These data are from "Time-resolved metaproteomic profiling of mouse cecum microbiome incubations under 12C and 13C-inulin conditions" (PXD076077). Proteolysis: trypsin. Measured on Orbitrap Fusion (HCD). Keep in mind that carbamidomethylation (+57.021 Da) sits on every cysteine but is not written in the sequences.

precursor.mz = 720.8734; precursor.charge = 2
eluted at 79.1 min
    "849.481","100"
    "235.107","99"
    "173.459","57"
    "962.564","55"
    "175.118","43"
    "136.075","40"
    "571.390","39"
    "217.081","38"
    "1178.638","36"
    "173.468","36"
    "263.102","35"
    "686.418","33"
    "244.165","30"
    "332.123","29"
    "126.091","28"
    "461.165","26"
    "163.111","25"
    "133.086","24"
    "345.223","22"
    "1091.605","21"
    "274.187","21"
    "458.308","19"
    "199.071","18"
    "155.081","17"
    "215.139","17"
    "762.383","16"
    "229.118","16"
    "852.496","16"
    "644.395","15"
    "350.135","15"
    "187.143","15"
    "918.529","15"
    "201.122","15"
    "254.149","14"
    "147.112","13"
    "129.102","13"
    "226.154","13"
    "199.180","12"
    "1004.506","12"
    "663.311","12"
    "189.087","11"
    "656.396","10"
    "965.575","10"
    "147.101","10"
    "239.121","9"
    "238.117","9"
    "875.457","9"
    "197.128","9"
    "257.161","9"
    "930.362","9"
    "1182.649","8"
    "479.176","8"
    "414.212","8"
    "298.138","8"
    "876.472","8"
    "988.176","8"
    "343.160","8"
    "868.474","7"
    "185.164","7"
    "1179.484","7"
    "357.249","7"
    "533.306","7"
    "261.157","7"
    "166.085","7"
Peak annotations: 175.12 [y1 +R], 274.19 [y2 +V], 345.22 [y3 +A], 458.31 [y4 +L], 571.39 [y5 +L], 686.42 [y6 +D], 849.48 [y7 +Y], 962.56 [y8 +I], 1091.61 [y9 +E], 1178.64 [y10 +S], 263.10 [b2 +DF], 350.14 [b3 +S], 479.18 [b4 +E], 257.16 [y2-NH3], 332.12 [b3-H2O], 461.17 [b4-H2O], 235.11 [a2], 189.09 [int(SE-CO)], 199.07 [int(SE-H2O)], 201.12 [int(DL-CO)], 217.08 [int(SE)], 229.12 [int(DL)], 136.08 [Imm-Y]
Rank 1: DFSEIYDLLAVR
Estimated confidence: 99%
Could also be: -
Elemental formula: C66H101N15O21
Theoretical neutral mass: 1439.7296 Da
Intensity explained: 57%
Backbone bonds with an ion: 10 of 11
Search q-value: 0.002
Neutral mass: 1439.732 Da
Residues whose order the peaks leave open: D1-F2